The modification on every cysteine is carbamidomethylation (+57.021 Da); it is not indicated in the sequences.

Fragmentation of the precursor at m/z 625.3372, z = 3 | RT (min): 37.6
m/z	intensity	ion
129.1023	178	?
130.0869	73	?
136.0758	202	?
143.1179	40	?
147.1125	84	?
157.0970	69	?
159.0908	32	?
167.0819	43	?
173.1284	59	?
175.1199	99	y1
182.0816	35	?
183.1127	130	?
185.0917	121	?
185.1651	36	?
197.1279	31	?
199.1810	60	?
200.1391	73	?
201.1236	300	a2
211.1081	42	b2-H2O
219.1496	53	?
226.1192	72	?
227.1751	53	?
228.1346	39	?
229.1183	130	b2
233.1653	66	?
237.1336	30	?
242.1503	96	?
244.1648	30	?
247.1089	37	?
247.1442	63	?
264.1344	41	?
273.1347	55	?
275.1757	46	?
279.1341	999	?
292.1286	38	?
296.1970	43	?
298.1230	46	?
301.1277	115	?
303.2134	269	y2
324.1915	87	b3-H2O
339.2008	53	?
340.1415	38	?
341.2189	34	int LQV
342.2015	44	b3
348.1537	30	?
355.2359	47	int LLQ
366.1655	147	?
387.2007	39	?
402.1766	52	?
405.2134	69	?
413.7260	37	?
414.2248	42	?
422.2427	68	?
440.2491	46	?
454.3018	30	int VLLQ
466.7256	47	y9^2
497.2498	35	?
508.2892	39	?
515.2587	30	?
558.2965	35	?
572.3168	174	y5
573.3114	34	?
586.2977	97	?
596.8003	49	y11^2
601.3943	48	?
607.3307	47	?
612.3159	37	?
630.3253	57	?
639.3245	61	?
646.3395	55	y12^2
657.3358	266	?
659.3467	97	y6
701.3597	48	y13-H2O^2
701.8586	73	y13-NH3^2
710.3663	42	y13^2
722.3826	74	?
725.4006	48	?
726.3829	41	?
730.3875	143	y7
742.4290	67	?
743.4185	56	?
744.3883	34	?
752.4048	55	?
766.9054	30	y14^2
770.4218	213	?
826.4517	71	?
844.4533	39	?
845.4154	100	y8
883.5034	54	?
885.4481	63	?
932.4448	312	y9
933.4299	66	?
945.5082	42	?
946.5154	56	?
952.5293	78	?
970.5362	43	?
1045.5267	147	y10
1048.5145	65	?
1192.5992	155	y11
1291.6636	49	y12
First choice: EVLLQVFLSDASPGDKR, 99%
Modifications: none
Calculated mass: 1872.9945 Da
Mass error: -2.5 ppm
Bond coverage: 13 of 16
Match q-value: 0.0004
Source protein: Apolipoprotein B (APOB, A0A452SJS0)
Neutral mass: 1872.990 Da
Order not shown by the fragments: E1-V2, P13-D15

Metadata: Organism(s): Ursus arctos arctos. Conditions of this sample: material: blood plasma (EDTA); extract: 50K MWCO filter permeate. Proteins were cut into peptides with trypsin. The instrument was Q Exactive HF, and the fragmentation method was HCD.